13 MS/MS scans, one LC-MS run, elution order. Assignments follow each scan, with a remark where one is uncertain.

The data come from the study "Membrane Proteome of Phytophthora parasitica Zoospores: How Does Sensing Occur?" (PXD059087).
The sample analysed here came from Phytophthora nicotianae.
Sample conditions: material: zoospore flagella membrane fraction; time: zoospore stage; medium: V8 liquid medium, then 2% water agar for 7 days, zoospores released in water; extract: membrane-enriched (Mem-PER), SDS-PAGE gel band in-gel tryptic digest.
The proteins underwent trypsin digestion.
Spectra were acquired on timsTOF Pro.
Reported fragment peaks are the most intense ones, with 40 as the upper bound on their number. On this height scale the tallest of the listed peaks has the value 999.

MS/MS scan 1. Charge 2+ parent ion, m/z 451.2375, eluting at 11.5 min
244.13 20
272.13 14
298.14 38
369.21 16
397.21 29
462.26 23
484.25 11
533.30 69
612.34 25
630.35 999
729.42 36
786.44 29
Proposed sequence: N(deam)GVPAEVSK 0.99
Mods: deamidation on N1; Bond coverage: 5 of 8
Ion assignments: {"y4": 462.26, "y5": 533.30, "y6": 630.35, "y7": 729.42, "y8": 786.44, "b3": 272.13, "y6-H2O": 612.34, "internal PAE": 298.14, "internal VPAE": 397.21}

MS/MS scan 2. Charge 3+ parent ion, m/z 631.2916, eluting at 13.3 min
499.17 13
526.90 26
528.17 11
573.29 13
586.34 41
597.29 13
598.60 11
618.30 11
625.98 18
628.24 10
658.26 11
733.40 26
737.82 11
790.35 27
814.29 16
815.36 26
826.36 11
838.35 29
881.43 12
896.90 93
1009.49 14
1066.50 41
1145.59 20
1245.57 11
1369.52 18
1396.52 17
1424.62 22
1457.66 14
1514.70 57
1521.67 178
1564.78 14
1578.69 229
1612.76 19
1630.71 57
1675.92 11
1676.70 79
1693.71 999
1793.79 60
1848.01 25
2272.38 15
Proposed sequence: VVDGPNDEGEM(ox)FERPGK 0.95
Mods: oxidation on M11; Bond coverage: 8 of 16
Ion assignments: {"y6": 733.40, "y8": 1009.49, "y9": 1066.50, "y12": 1424.62, "y13": 1521.67, "y14": 1578.69, "y15": 1693.71, "y16++": 896.90, "b8": 826.36, "y13-CH4SO": 1457.66, "y15-NH3": 1676.70, "y15-H2O++": 838.35}

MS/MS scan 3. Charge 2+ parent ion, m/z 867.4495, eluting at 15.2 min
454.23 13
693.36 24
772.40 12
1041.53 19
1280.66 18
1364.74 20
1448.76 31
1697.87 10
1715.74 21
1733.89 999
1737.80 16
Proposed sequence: PSTPAPAAPATPSAPSTGR 0.60
Ion assignments: {"y8": 772.40, "y11": 1041.53, "y14": 1280.66, "y16": 1448.76, "b5": 454.23, "b8": 693.36, "prec": 1733.89}

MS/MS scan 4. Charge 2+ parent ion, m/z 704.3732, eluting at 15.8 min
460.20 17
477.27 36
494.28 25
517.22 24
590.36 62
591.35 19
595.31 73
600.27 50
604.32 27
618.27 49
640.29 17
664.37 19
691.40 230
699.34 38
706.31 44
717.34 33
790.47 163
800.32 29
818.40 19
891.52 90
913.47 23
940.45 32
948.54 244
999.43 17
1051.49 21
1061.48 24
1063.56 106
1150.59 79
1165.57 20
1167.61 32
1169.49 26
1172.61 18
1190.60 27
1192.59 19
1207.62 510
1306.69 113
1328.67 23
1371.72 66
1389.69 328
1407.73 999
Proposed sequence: TVGSDGTVTLSTAAK 0.99
Mods: none; Bond coverage: 11 of 14
Ion assignments: {"y5": 477.27, "y6": 590.36, "y7": 691.40, "y8": 790.47, "y9": 891.52, "y10": 948.54, "y11": 1063.56, "y12": 1150.59, "y13": 1207.62, "y13++": 604.32, "y14": 1306.69, "b5": 460.20, "b6": 517.22, "b7": 618.27, "b8": 717.34, "b9": 818.40, "b13": 1190.60, "y13-H2O++": 595.31, "b7-H2O": 600.27, "b8-H2O": 699.34, "b10-H2O": 913.47, "prec": 1407.73}

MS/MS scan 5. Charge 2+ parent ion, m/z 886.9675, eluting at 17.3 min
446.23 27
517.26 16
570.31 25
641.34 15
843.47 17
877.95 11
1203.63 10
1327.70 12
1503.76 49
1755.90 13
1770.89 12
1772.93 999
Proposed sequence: GVIHYATTSGAVVAPDSK 0.90
Mods: none; Bond coverage: 5 of 17
Ion assignments: {"y4": 446.23, "y5": 517.26, "y13": 1203.63, "y15": 1503.76, "b5": 570.31, "b6": 641.34, "b14": 1327.70, "prec-H2O++": 877.95, "prec": 1772.93}

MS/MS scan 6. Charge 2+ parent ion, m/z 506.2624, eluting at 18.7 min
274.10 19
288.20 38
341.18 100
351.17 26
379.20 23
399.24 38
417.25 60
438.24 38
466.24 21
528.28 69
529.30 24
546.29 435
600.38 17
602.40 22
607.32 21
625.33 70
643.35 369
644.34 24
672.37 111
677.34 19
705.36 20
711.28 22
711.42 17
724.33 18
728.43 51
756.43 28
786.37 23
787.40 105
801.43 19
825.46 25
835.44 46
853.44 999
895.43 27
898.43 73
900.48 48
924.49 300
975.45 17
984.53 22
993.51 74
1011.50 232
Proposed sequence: not identified

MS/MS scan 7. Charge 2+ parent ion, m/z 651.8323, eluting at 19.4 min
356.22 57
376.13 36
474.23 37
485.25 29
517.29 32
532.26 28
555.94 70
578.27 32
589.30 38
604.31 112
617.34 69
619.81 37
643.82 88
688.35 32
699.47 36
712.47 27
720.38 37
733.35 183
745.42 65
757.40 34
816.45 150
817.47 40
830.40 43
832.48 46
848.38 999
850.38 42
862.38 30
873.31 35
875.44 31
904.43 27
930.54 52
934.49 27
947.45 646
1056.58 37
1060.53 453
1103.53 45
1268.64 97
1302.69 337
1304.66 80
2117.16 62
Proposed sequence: EILVDESNVQ(deam)R 0.50; else EILVDESN(deam)VQR 0.45
Positional isomers that this scan does not fully resolve.
Ion assignments, assuming the first: {"y5": 604.31, "y6": 733.35, "y7": 848.38, "y8": 947.45, "y8++": 474.23, "y9": 1060.53, "b3": 356.22}

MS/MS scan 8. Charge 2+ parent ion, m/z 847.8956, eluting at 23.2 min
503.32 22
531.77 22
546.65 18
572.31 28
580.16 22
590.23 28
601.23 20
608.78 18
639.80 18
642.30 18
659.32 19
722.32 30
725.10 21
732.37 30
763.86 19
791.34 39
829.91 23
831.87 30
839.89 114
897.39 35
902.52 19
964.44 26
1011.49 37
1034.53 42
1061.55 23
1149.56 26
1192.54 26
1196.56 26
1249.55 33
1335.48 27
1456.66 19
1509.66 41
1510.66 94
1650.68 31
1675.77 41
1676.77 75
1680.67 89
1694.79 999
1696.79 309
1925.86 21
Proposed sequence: LAFNGSC(cam)NVN(deam)GELNGK 0.35; else LAFNGSC(cam)NVNGELN(deam)GK 0.30; else LAFNGSC(cam)N(deam)VNGELNGK 0.05
Positional isomers that this scan does not fully resolve.
Ion assignments, assuming the first: {"y11": 1192.54, "y12": 1249.55, "y14": 1510.66, "y15++": 791.34, "prec": 1694.79}

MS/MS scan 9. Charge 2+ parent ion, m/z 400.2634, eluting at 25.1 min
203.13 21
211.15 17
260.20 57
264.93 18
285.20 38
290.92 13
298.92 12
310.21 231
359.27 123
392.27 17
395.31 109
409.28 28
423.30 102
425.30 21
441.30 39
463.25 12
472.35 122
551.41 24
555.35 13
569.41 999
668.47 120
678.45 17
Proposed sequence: MVPLVIK 0.99
Mods: none; Bond coverage: 4 of 6
Ion assignments: {"y3": 359.27, "y4": 472.35, "y5": 569.41, "y5++": 285.20, "y6": 668.47, "internal PL": 211.15, "internal VPL": 310.21, "internal VPLV": 409.28, "internal PLVI": 423.30}

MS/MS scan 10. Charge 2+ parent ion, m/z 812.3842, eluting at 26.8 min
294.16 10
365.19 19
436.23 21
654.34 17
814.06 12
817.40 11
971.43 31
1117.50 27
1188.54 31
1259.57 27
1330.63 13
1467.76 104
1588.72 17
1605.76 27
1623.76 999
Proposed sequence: GVHAAAFYDDMTLGR 0.90
Mods: none; Bond coverage: 6 of 14
Ion assignments: {"y9": 1117.50, "y10": 1188.54, "y11": 1259.57, "y12": 1330.63, "b3": 294.16, "b4": 365.19, "b5": 436.23, "b7": 654.34, "b8": 817.40, "prec": 1623.76}

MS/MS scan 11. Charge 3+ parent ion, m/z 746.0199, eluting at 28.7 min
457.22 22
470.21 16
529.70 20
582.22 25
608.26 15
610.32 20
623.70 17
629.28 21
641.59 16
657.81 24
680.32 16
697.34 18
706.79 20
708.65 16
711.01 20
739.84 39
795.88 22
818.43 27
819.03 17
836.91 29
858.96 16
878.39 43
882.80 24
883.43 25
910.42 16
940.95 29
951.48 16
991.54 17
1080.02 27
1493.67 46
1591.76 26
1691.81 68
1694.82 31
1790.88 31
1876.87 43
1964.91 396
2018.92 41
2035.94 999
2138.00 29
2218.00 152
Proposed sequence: no confident match

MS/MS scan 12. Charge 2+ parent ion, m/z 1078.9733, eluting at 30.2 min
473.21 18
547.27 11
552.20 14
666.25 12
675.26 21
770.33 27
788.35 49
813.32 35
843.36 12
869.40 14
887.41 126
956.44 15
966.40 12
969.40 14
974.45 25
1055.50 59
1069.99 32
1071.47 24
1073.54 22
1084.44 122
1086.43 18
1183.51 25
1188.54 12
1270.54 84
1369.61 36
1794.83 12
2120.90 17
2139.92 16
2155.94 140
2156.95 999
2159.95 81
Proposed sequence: SADQASDIVSVN(deam)GVFNC(cam)C(cam)GR 0.90
Mods: deamidation on N12, carbamidomethylation on C17 and carbamidomethylation on C18; Bond coverage: 10 of 19
Ion assignments: {"y4": 552.20, "y5": 666.25, "y6": 813.32, "y8": 969.40, "y9": 1084.44, "y10": 1183.51, "y11": 1270.54, "y12": 1369.61, "b5": 473.21, "b7": 675.26, "b8": 788.35, "b9": 887.41, "b10": 974.45, "b12": 1188.54, "b8-H2O": 770.33, "b9-H2O": 869.40, "b10-H2O": 956.44, "b11-H2O": 1055.50, "prec-H2O++": 1069.99, "prec": 2156.95}

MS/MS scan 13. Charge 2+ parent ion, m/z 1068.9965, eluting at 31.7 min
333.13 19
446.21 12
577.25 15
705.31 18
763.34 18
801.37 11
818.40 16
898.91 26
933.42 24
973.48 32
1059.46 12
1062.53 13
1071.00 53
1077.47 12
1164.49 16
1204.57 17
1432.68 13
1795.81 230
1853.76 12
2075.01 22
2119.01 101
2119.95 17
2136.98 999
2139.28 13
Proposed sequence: ANM(ox)LMQLDGSSPIC(cam)E(me)DIGR 0.20; else ANM(ox)LMQLDGSSPIC(cam)ED(me)IGR 0.15
Positional isomers that this scan does not fully resolve.
Ion assignments, assuming the first: {"y6": 763.34, "y8": 973.48, "y11": 1204.57, "y13": 1432.68, "b3": 333.13, "b4": 446.21, "b5": 577.25, "b6": 705.31, "b7": 818.40, "b8": 933.42, "b10": 1077.47, "b11": 1164.49, "b7-NH3": 801.37, "b10-H2O": 1059.46, "prec": 2136.98}